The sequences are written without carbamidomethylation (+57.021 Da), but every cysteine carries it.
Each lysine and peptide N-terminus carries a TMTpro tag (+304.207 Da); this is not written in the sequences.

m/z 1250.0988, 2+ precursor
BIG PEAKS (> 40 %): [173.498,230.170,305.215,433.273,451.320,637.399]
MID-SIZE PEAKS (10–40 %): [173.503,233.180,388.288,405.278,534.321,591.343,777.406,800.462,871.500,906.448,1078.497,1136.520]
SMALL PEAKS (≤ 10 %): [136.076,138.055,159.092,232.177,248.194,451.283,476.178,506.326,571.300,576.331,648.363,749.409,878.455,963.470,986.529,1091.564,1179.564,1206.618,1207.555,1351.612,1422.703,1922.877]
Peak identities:
136.076,imm. Y
159.092,imm. W
305.215,tag ion
405.278,a1
433.273,b1
451.320,y1
506.326,a2
534.321,b2
591.343,b3
637.399,y2
648.363,b4
749.409,a5
777.406,b5
800.462,y3
871.500,y4
878.455,a6
906.448,b6
963.470,b7
986.529,y5
1078.497,b8
1206.618,y7
Possible sequences:
- QTGGEEGDGASGYDAYWK: high, 99%
Monoisotopic mass: 2498.1847 Da | Mass error: -0.7 ppm | Explained intensity: 68% | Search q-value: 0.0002 | Order not shown by the fragments: G9-S11, G12-Y13

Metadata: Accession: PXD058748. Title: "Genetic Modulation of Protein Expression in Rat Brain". Source species: Rattus norvegicus. Sample conditions: material: whole brain. The digesting enzyme was trypsin. For these measurements the instrument was Orbitrap Fusion and fragmentation was done by HCD.